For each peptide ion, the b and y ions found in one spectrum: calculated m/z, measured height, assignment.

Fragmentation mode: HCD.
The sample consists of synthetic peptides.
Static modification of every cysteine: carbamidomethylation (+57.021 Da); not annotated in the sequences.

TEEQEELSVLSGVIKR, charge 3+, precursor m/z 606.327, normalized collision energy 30
175.119	210	y(1)
231.098	823	b(2)
286.698	79	y(5)^2+
330.214	138	y(6)^2+
360.140	136	b(3)
386.756	207	y(7)^2+
416.298	105	y(3)
436.290	124	y(8)^2+
479.806	299	y(9)^2+
488.199	92	b(4)
536.348	191	y(10)^2+
572.388	310	y(5)
600.869	229	y(11)^2+
659.420	834	y(6)
665.390	516	y(12)^2+
729.420	290	y(13)^2+
772.504	536	y(7)
793.941	999	y(14)^2+
858.462	129	y(15)^2+
871.572	127	y(8)
958.604	259	y(9)

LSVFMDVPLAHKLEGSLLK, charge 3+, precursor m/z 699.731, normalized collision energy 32
147.113	195	y(1)
187.144	105	y(3)^2+
201.123	403	b(2)
260.197	107	y(2)
300.192	118	b(3)
447.260	42	b(4)
460.313	20	y(4)
512.811	60	y(9)^2+
517.334	81	y(5)
548.330	61	y(10)^2+
604.872	34	y(11)^2+
646.377	63	y(6)
653.398	999	y(12)^2+
702.932	548	y(13)^2+
759.461	130	y(7)
760.446	544	y(14)^2+
825.966	723	y(15)^2+
887.556	104	y(8)
899.500	886	y(16)^2+
949.034	227	y(17)^2+
992.550	274	y(18)^2+
1024.615	140	y(9)
1095.652	83	y(10)
1208.736	29	y(11)
1305.789	381	y(12)

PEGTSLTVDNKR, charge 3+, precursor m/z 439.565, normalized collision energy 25
175.119	133	y(1)
209.132	166	y(3)^2+
227.103	287	b(2)
266.646	88	y(4)^2+
284.124	68	b(3)
303.214	50	y(2)
316.180	200	y(5)^2+
366.704	312	y(6)^2+
385.172	57	b(4)
417.257	182	y(3)
423.246	71	y(7)^2+
466.762	123	y(8)^2+
472.204	218	b(5)
517.285	63	y(9)^2+
532.284	761	y(4)
545.796	999	y(10)^2+
585.288	256	b(6)
610.318	796	y(11)^2+
631.352	504	y(5)
686.336	105	b(7)
732.400	444	y(6)
845.484	29	y(7)
900.431	37	b(9)
932.516	25	y(8)

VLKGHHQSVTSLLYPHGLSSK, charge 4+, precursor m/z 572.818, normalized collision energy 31
147.113	406	y(1)
213.160	127	b(2)
234.145	47	y(2)
314.674	139	y(6)^2+
321.177	63	y(3)
363.201	395	y(7)^2+
363.205	395	b(10)^3+
400.730	66	b(7)^2+
401.224	34	y(11)^3+
444.246	69	b(8)^2+
444.732	121	y(8)^2+
491.282	227	y(5)
493.780	35	b(9)^2+
544.304	54	b(10)^2+
557.816	41	y(10)^2+
587.820	269	b(11)^2+
601.332	43	y(11)^2+
628.341	310	y(6)
644.362	165	b(12)^2+
650.006	87	y(18)^3+
651.856	69	y(12)^2+
692.704	100	y(19)^3+
700.904	136	b(13)^2+
725.394	999	y(7)
744.906	41	y(14)^2+
782.436	80	b(14)^2+
888.457	259	y(8)
1001.541	98	y(9)

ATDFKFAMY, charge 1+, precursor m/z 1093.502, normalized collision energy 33
173.092	99	b(2)
182.081	12	y(1)
288.119	999	b(3)
313.122	53	y(2)
435.187	396	b(4)
563.282	215	b(5)
659.322	182	y(5)
710.351	784	b(6)
781.388	611	b(7)
806.391	61	y(6)
912.428	164	b(8)
921.417	16	y(7)

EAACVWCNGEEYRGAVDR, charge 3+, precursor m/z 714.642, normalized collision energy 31
175.119	147	y(1)
195.111	4	y(3)^2+
201.087	81	b(2)
272.124	34	b(3)
290.146	7	y(2)
389.214	3	y(3)
418.722	36	y(7)^2+
432.155	39	b(4)
483.244	24	y(8)^2+
517.273	24	y(5)
531.223	6	b(5)
547.765	6	y(9)^2+
576.276	63	y(10)^2+
633.297	117	y(11)^2+
713.312	431	y(12)^2+
717.302	4	b(6)
806.352	999	y(13)^2+
836.437	6	y(7)
855.886	396	y(14)^2+
935.902	225	y(15)^2+
971.420	149	y(16)^2+

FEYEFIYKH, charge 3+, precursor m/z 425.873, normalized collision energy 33
156.077	999	y(1)
277.118	246	b(2)
284.172	132	y(2)
354.197	43	y(5)^2+
418.719	12	y(6)^2+
440.182	107	b(3)
447.235	248	y(3)
500.250	31	y(7)^2+
560.319	94	y(4)
569.224	37	b(4)
707.388	146	y(5)
836.430	79	y(6)

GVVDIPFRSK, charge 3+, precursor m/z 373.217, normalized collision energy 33
147.113	40	y(1)
157.097	79	b(2)
234.145	10	y(2)
256.166	5	b(3)
269.161	3	y(4)^2+
317.687	306	y(5)^2+
374.229	19	y(6)^2+
390.246	33	y(3)
537.314	148	y(4)
634.367	999	y(5)
747.451	112	y(6)
862.478	99	y(7)

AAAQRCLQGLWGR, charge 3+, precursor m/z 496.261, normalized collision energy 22
143.081	231	b(2)
175.119	11	y(1)
209.614	9	y(3)^2+
214.119	53	b(3)
232.140	53	y(2)
249.643	4	b(5)^2+
266.156	23	y(4)^2+
294.666	10	y(5)^2+
329.658	37	b(6)^2+
342.177	15	b(4)
358.696	30	y(6)^2+
386.200	75	b(7)^2+
418.220	270	y(3)
450.229	214	b(8)^2+
478.740	88	b(9)^2+
495.253	7	y(8)^2+
498.278	13	b(5)
531.304	72	y(4)
535.282	44	b(10)^2+
573.303	149	y(9)^2+
588.325	559	y(5)
628.322	19	b(11)^2+
637.333	292	y(10)^2+
658.309	41	b(6)
672.851	999	y(11)^2+
708.370	147	y(12)^2+
716.384	223	y(6)
771.393	87	b(7)
899.452	20	b(8)
956.473	28	b(9)
1069.557	11	b(10)

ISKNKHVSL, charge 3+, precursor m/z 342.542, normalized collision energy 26
110.071	31	immonium H
132.102	163	y(1)
201.123	65	b(2)
219.134	250	y(2)
354.711	23	b(6)^2+
404.245	49	b(7)^2+
413.251	93	y(7)^2+
447.761	156	b(8)^2+
455.261	61	y(4)
456.767	999	y(8)^2+
583.356	29	y(5)
697.399	204	y(6)

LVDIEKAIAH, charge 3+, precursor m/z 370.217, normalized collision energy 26
156.077	340	y(1)
206.121	3	y(4)^2+
213.160	85	b(2)
227.114	125	y(2)
270.169	28	y(5)^2+
328.187	58	b(3)
334.690	51	y(6)^2+
340.198	48	y(3)
391.232	211	y(7)^2+
411.235	145	y(4)
448.745	999	y(8)^2+
498.280	769	y(9)^2+
539.330	166	y(5)
668.373	248	y(6)
769.445	30	b(7)
781.457	62	y(7)
896.484	52	y(8)

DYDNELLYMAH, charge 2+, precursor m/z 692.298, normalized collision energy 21
156.077	716	y(1)
227.114	196	y(2)
279.098	436	b(2)
358.154	574	y(3)
394.124	285	b(3)
508.167	158	b(4)
521.218	999	y(4)
634.302	713	y(5)
637.210	444	b(5)
747.386	570	y(6)
750.294	170	b(6)
863.378	143	b(7)
876.428	197	y(7)
990.471	306	y(8)
1105.498	493	y(9)